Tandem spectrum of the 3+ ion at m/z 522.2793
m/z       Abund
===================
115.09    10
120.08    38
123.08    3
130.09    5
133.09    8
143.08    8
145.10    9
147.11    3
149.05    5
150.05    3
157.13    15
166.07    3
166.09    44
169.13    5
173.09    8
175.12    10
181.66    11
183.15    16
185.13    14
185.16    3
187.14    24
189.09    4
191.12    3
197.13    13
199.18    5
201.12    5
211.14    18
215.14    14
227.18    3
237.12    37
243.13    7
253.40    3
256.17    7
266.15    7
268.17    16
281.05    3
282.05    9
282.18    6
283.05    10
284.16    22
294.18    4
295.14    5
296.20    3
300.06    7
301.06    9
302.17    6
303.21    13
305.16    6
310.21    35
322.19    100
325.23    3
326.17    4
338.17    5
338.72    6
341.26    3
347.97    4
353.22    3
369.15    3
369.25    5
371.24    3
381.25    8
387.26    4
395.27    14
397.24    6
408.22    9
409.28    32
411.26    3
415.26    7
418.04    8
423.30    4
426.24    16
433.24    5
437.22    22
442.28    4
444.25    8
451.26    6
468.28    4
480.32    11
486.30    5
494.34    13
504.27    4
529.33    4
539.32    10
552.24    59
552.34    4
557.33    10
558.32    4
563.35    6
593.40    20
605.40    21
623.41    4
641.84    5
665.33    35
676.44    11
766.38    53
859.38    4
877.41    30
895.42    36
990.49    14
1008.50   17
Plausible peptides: {"AAISTLLETLDDFR": "99%"}
Chemical formula: C69H113N17O24 | Mass error: +1.0 ppm | Matched intensity: 52% | Cleavages seen: 11 of 13 | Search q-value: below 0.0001 | From protein: Zinc uptake regulation protein (zur, P9WN85) | Location: 13-26 | Organism: Mycobacterium tuberculosis | Measured neutral mass: 1563.816 Da | Order not fixed by the main ion series: S4-T5
Fragment matches:
a2 115.09
imm. F 120.08
b2 143.08
int AI-CO 157.13
y1 175.12
int AI 185.13
int TL-CO 187.14
int ST 189.09
int TL-H2O 197.13
int LL-CO 199.18
int IS 201.12
int TL 215.14
int LL 227.18
int LE 243.13
b3 256.17
int IST-H2O 284.16
int IST 302.17
y2-NH3 305.16
y2 322.19
int ISTL 415.26
b5-H2O 426.24
y3 437.22
b5 444.25
a6 529.33
b6-H2O 539.32
y4 552.24
b6 557.33
y5 665.33
y6 766.38
y7-H2O 877.41
y7 895.42
y8-H2O 990.49
y8 1008.50

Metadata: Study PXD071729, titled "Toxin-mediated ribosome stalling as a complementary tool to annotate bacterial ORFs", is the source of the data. The sample originates from Mycobacterium tuberculosis H37Rv. The protein sample was treated with trypsin for digestion. MS/MS acquired on Orbitrap Eclipse.